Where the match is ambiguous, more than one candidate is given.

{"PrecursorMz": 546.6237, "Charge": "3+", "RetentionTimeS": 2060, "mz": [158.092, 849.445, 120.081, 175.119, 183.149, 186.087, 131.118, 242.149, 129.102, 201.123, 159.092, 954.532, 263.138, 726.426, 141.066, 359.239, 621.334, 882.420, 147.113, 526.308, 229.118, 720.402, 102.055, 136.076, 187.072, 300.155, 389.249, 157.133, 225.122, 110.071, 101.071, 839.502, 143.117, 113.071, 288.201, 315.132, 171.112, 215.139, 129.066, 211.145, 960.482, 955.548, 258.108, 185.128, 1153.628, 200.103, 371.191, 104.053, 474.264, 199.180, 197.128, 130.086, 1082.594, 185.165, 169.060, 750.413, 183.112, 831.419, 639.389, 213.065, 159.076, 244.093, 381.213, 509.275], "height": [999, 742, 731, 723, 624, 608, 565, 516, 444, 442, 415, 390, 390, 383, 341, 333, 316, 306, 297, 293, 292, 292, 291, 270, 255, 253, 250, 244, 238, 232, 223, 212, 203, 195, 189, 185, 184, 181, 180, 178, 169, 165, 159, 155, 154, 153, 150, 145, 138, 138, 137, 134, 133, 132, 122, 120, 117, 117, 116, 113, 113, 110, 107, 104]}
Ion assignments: y1 +R (175.119), y2 +I (288.201), y3 +T (389.249), y4 +H (526.308), y5 +L (639.389), y6 +S (726.426), y7 +L (839.502), y8 +D (954.532), y9 +Q (1082.594), y10 +A (1153.628), b2 +NA (186.087), y4-NH3 (509.275), b2-NH3 (169.060), a2 (158.092), int. AGE (258.108), int. GEI (300.155), int. AGEI (371.191), Imm-Q (101.071), Imm-E (102.055), Imm-H (110.071)
Suggested sequence: NAGEIAQDLSLHTIR (99%)
Mods: none
Error: -2.4 ppm
Matched intensity: 34%
Bond coverage: 11 of 14
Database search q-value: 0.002
Observed mass: 1636.849 Da
Order not fixed by the main ion series: N1-A2, G3-I5

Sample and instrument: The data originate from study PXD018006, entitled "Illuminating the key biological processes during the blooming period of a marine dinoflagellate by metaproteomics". The specimen is from Prorocentrum donghaiense. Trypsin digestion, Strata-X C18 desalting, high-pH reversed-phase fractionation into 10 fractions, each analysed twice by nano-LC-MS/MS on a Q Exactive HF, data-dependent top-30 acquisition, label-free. Sample details: material: cells (field phytoplankton); setting: coastal sea, dinoflagellate bloom area; extract: tryptic peptides, high-pH reversed-phase fraction. The enzyme used for digestion was trypsin. Spectra were acquired by HCD fragmentation; the instrument was Q Exactive HF.